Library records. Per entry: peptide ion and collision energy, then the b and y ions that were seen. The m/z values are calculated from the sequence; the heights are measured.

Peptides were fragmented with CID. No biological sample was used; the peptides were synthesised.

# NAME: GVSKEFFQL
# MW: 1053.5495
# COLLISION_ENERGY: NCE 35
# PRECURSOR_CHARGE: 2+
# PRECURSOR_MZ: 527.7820
mz	rel_int	label
157.097	3	b2+
244.129	2	b3+
260.160	14	y2+
324.671	1	b6++
372.224	5	b4+
398.205	4	b7++
406.221	5	y6++
407.229	25	y3+
449.737	3	y7++
462.235	100	b8++
499.271	2	y8++
501.267	6	b5+
554.297	4	y4+
648.335	28	b6+
683.340	3	y5+
795.404	32	b7+
811.435	3	y6+
898.467	27	y7+
923.462	24	b8+
997.535	1	y8+

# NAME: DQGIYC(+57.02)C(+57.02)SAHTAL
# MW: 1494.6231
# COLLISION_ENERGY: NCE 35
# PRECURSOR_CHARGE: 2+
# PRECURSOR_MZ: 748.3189
mz	rel_int	label
244.093	9	b2+
300.161	3	y6++
301.114	19	b3+
304.187	2	y3+
380.176	1	y7++
414.198	19	b4+
441.246	6	y4+
460.192	1	y8++
512.283	3	y5+
541.723	1	y9++
577.262	10	b5+
596.729	3	b10++
598.265	3	y10++
599.315	10	y6+
626.776	11	y11++
647.253	17	b11++
682.772	100	b12++
690.805	10	y12++
737.292	5	b6+
759.345	11	y7+
897.323	8	b7+
919.376	36	y8+
984.355	4	b8+
1055.392	5	b9+
1082.439	100	y9+
1192.451	5	b10+
1195.523	6	y10+
1252.545	24	y11+
1293.499	2	b11+
1364.536	1	b12+

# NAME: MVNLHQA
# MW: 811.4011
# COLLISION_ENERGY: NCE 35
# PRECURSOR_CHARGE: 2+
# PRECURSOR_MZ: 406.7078
mz	rel_int	label
218.114	2	y2+
231.116	31	b2+
291.653	1	y5++
298.155	1	b5++
341.188	2	y6++
345.159	6	b3+
355.172	8	y3+
362.184	7	b6++
458.243	2	b4+
468.257	8	y4+
582.299	100	y5+
595.302	3	b5+
681.368	16	y6+
723.361	1	b6+

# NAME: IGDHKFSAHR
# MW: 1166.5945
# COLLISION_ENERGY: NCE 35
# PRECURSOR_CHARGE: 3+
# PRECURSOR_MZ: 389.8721
mz	rel_int	label
156.593	2	y2++
171.113	10	b2+
175.119	16	y1+
192.111	3	y3++
212.103	1	b4++
235.627	6	y4++
276.150	4	b5++
286.140	7	b3+
309.161	10	y5++
312.178	27	y2+
349.685	18	b6++
373.209	18	y6++
393.201	2	b7++
423.199	4	b4+
441.738	36	y7++
470.247	21	y4+
497.249	25	b9++
499.252	68	y8++
527.763	100	y9++
551.294	5	b5+
617.315	9	y5+
698.362	1	b6+
745.410	1	y6+
785.394	3	b7+
856.431	1	b8+

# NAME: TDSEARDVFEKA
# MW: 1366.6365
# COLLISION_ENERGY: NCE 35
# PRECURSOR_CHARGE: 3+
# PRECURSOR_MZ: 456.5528
mz	rel_int	label
174.100	1	y3++
217.082	18	b2+
218.150	2	y2+
247.634	1	y4++
297.168	1	y5++
304.114	1	b3+
330.651	1	b6++
347.193	1	y3+
354.682	1	y6++
388.164	1	b7++
432.732	3	y7++
433.157	3	b4+
437.699	6	b8++
468.251	16	y8++
494.261	11	y4+
504.194	1	b5+
511.233	1	b9++
532.772	8	y9++
575.754	1	b10++
576.288	100	y10++
593.329	1	y5+
633.802	18	y11++
639.802	2	b11++
660.295	1	b6+
708.356	1	y6+
775.322	1	b7+
874.390	1	b8+
935.495	1	y8+
1021.458	1	b9+
1150.501	1	b10+
1151.569	1	y10+

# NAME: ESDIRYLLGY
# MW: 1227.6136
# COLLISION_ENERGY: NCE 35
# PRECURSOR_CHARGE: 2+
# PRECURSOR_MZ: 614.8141
mz	rel_int	label
182.081	16	y1+
217.082	1	b2+
239.103	86	y2+
301.151	1	b5++
332.109	3	b3+
352.187	43	y3+
382.682	1	b6++
439.224	2	b7++
445.193	3	b4+
449.263	1	y7++
465.271	6	y4+
495.766	20	b8++
506.777	3	y8++
524.277	33	b9++
550.293	1	y9++
601.294	9	b5+
628.334	10	y5+
764.357	5	b6+
784.435	22	y6+
877.441	50	b7+
897.519	5	y7+
990.525	100	b8+
1012.546	7	y8+
1047.547	19	b9+
1099.578	1	y9+

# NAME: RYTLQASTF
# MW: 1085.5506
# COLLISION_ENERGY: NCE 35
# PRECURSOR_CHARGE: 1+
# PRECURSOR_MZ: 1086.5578
mz	rel_int	label
320.172	6	b2+
354.166	1	y3+
421.219	14	b3+
425.203	1	y4+
534.303	34	b4+
553.262	4	y5+
662.362	46	b5+
666.346	4	y6+
733.399	26	b6+
767.393	2	y7+
820.431	27	b7+
921.479	100	b8+
930.457	4	y8+

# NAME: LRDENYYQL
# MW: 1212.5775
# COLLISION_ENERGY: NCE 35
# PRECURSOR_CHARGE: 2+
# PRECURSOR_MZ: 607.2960
mz	rel_int	label
260.160	8	y2+
270.192	2	b2+
385.219	1	b3+
396.188	1	b6++
423.224	10	y3+
477.719	16	b7++
514.262	2	b4+
541.749	100	b8++
550.754	1	y8++
586.287	3	y4+
628.305	6	b5+
700.330	1	y5+
791.368	27	b6+
829.373	1	y6+
944.400	1	y7+
954.432	34	b7+
1082.490	6	b8+
1100.501	1	y8+

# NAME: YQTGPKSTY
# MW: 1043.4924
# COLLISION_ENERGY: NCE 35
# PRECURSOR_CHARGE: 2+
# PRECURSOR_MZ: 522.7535
mz	rel_int	label
182.081	14	y1+
249.632	1	y4++
283.129	5	y2+
292.129	54	b2+
298.158	1	y5++
338.177	1	b6++
370.161	2	y3+
377.193	1	y7++
381.693	1	b7++
393.177	10	b3+
432.217	13	b8++
441.222	2	y8++
450.198	3	b4+
498.256	1	y4+
547.251	1	b5+
595.309	8	y5+
652.330	24	y6+
675.346	4	b6+
753.378	100	y7+
762.378	4	b7+
863.426	25	b8+
881.436	2	y8+